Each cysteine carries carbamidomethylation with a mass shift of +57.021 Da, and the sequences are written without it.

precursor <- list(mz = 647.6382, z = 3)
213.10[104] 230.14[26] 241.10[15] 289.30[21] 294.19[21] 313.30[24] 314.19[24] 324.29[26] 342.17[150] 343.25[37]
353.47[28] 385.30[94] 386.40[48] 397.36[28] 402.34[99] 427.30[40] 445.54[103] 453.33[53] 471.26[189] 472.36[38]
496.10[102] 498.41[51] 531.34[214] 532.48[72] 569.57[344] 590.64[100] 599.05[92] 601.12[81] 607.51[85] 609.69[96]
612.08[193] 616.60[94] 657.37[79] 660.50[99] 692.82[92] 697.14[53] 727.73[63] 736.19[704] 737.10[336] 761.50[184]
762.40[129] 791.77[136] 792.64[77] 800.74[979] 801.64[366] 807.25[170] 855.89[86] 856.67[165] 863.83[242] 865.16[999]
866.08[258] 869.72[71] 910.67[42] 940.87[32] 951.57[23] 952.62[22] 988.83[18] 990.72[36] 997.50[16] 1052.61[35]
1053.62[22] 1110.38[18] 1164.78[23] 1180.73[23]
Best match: [Delta:H(2)C(2)]-DAEEWFFTKTEELNR, probability 85%
Theoretical neutral mass: 1939.8952 Da
Error: -1.3 ppm
Protein: Keratin, type I cytoskeletal 14 (KRT14, P02533)
Position in protein: 301-315
What each peak is: 213.10: b2; 289.30: y2; 314.19: a3; 324.29: b3-18; 342.17: b3; 385.30: y3-17; 402.34: y3; 445.54: y7^2+; 453.33: b4-18; 471.26: b4; 472.36: b4 isotope; 496.10: y8^2+; 531.34: y4; 532.48: y4 isotope; 569.57: y9^2+; 657.37: b5; 660.50: y5; 736.19: y11^2+; 761.50: y6; 800.74: y12^2+; 865.16: y13^2+; 951.57: b7; 990.72: y8; 1052.61: b8; 1053.62: b8 isotope; 1180.73: b9

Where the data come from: Material from Arabidopsis thaliana was analysed. The peptides result from digestion with trypsin. The instrument in this experiment was LTQ Orbitrap Velos. Fragment tolerance: 0.5 m/z.